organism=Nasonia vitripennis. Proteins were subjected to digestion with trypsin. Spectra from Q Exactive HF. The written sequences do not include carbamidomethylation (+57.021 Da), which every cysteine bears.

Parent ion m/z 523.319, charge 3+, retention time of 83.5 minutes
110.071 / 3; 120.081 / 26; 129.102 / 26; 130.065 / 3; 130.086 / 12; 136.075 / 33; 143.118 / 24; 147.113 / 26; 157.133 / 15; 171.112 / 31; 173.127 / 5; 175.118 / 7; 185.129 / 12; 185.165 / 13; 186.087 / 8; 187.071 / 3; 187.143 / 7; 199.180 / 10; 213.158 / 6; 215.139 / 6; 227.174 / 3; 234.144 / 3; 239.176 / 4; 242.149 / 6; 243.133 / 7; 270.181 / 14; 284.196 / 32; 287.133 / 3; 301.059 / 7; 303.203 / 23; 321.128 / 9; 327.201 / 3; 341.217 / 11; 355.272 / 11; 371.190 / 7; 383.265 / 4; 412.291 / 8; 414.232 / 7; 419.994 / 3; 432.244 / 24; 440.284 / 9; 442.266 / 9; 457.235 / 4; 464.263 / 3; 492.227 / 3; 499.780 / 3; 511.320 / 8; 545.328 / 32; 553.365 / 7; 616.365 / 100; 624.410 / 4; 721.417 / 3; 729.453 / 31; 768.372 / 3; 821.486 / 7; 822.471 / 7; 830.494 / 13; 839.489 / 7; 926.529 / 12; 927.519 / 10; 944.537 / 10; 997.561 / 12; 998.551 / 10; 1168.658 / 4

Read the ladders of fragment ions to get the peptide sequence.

The precursor sits at m/z 523.319 with charge 3+, so the neutral mass is 1566.935 Da.

y-ion series, C-terminus onward, starting at 19.018 (water plus a proton):
y1 147.113: +128.095 = K
y ion 303.203: +156.090 = possibly R, or G + V
y ion 432.244: +129.041 = E
y ion 545.328: +113.084 = L/I
y ion 616.365: +71.037 = A
y ion 729.453: +113.088 = L/I
y ion 830.494: +101.041 = T
y ion 944.537: +114.043 = N
MH+ exceeds the last y ion by 623.41, corresponding to a gap, left open

b ions read from the N-terminal end; the starting point is a proton (1.007):
b2 171.112: +170.105 = possibly A + V, or G + L/I
b3 284.196: +113.084 = L/I
b4 383.265: +99.069 = V
b5 440.284: +57.019 = G
b6 553.365: +113.081 = L/I
b7 624.410: +71.045 = A
b9 839.489: +215.079 = possibly N + T, or Q + S

Sequence with mass gaps: <170.105>LVGLANTLALE<156.090>K. Read L as L or I.

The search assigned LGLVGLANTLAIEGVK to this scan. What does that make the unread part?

LG accounts for the 170.105 gap (calc. 170.106).
GV accounts for the 156.090 gap (calc. 156.090).
The whole peptide comes to 1566.934 Da, against 1566.935 measured.

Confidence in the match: 0.99
Identified fragments: 147.113 [y1], 303.203 [y3], 432.244 [y4], 545.328 [y5], 616.365 [y6], 729.453 [y7], 830.494 [y8], 944.537 [y9], 171.112 [b2], 284.196 [b3], 383.265 [b4], 440.284 [b5], 553.365 [b6], 624.410 [b7], 839.489 [b9], 129.102 [y1-H2O], 130.086 [y1-NH3], 414.232 [y4-H2O], 926.529 [y9-H2O], 927.519 [y9-NH3], 464.263 [y9-NH3++], 997.561 [y10-H2O], 998.551 [y10-NH3], 499.780 [y10-NH3++], 1168.658 [y12-NH3], 721.417 [b8-NH3], 821.486 [b9-H2O], 822.471 [b9-NH3], 143.118 [a2], 355.272 [a4], 412.291 [a5], 157.133 [internal LA-CO], 185.129 [internal LA], 185.165 [internal LV-CO], 186.087 [internal AN], 187.071 [internal EG], 187.143 [internal TL-CO], 213.158 [internal LV], 215.139 [internal TL], 242.149 [internal GLA], 243.133 [internal IE], 270.181 [internal GLV], 287.133 [internal ANT], 327.201 [internal GLVG], 341.217 [internal VGLA], 371.190 [internal AIEG]